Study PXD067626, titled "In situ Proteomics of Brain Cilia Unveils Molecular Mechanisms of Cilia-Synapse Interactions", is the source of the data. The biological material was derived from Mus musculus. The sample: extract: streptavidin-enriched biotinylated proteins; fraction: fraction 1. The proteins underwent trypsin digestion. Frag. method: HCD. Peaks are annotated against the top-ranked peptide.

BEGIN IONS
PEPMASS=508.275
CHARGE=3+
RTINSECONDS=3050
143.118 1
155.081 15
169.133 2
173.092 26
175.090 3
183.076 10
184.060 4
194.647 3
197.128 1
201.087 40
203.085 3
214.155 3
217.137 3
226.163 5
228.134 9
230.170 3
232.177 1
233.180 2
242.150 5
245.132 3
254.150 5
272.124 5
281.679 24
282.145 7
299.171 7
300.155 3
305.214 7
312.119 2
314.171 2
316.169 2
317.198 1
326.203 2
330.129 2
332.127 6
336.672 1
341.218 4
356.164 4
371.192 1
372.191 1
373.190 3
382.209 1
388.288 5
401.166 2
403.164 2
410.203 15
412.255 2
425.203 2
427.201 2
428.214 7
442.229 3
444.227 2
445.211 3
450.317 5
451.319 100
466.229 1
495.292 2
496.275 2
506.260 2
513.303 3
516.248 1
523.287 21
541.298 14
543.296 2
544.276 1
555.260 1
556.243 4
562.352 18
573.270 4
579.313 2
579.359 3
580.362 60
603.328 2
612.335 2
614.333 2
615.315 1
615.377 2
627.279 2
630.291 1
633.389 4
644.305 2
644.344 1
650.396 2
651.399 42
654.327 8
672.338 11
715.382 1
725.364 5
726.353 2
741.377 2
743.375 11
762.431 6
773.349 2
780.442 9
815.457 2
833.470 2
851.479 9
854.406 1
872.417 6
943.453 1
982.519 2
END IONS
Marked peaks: a2 at 173.09 | int MA-CO at 175.09 | b2-H2O at 183.08 | b2 at 201.09 | int MA at 203.09 | int QL-CO at 214.16 | int LM-CO at 217.14 | y1 2+ at 226.16 | int VQ at 228.13 | int QL at 242.15 | int LM at 245.13 | int AEA at 272.12 | y2-H2O 2+ at 281.68 | b3-H2O at 282.15 | int AVQ at 299.17 | b3 at 300.16 | tag ion at 305.21 | int EAE-H2O at 312.12 | int LMA at 316.17 | y3-H2O 2+ at 317.20 | y3 2+ at 326.20 | int EAE at 330.13 | int MAE at 332.13 | int VQL at 341.22 | int QLM at 373.19 | y4-NH3 2+ at 382.21 | int AEAE at 401.17 | int MAEA at 403.16 | b4-H2O at 410.20 | int AVQL at 412.26 | b4 at 428.21 | int QLMA at 444.23 | int LMAE at 445.21 | y1 at 451.32 | a5 at 513.30 | b5-H2O at 523.29 | b5 at 541.30 | y2-H2O at 562.35 | y2 at 580.36 | y8-H2O 2+ at 603.33 | y8 2+ at 612.34 | y3-H2O at 633.39 | a6 at 644.34 | y3 at 651.40 | b6-H2O at 654.33 | b6 at 672.34 | a7 at 715.38 | b7-H2O at 725.36 | b7-NH3 at 726.35 | b7 at 743.38 | y4-H2O at 762.43 | y4 at 780.44 | y5-H2O at 833.47 | y5 at 851.48 | b8-H2O at 854.41 | b8 at 872.42 | b9 at 943.45 | y6 at 982.52
Possible sequences:
* EAVQLMAEAEK[TMTpro]: almost certain
Molecular formula: C59[13C]7H112N14[15N]2O22S
Explained intensity: 84%
Backbone bonds with an ion: 9 of 10
Protein match: Beta-soluble NSF attachment protein (Napb, P28663)
Species: Mus musculus
Order not fixed by the main ion series: E1-A2